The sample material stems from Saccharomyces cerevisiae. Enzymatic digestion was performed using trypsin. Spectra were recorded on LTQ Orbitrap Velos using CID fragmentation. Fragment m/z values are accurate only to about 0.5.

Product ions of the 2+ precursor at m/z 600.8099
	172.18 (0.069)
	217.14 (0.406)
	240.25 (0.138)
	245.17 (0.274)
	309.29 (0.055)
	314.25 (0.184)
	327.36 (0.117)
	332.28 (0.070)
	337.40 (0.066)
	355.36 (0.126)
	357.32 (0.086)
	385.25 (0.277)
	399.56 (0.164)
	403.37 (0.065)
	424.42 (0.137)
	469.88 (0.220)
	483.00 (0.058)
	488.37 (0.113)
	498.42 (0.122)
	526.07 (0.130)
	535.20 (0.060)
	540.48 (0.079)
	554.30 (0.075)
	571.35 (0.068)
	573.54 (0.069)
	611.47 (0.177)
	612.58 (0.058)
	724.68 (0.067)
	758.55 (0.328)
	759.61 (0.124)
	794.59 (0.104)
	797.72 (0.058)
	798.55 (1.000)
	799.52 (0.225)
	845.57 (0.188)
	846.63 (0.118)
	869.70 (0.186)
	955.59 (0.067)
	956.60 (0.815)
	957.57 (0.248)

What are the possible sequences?
1. MLSAPQFAAMK[Label:13C(6)] - 0.90

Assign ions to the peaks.
217.14 is a2, 245.17 is b2, 314.25 is b3-H2O, 332.28 is b3, 337.40 is y3-H2O, 355.36 is y3, 385.25 is b4-H2O, 403.37 is b4, 469.88 is y9-H2O 2+, 573.54 is y5, 611.47 is b6-NH3, 612.58 is b6-NH3 13C, 758.55 is b7-NH3, 759.61 is b7-NH3 13C, 798.55 is y7, 799.52 is y7 13C, 869.70 is y8, 956.60 is y9, 957.57 is y9 13C

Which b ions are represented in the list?
b2, b3 and b4.

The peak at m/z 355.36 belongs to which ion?
The peak at m/z 355.36 is the ion y3, which here means the last 3 residues (AMK), charge 1+.

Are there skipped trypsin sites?
None present.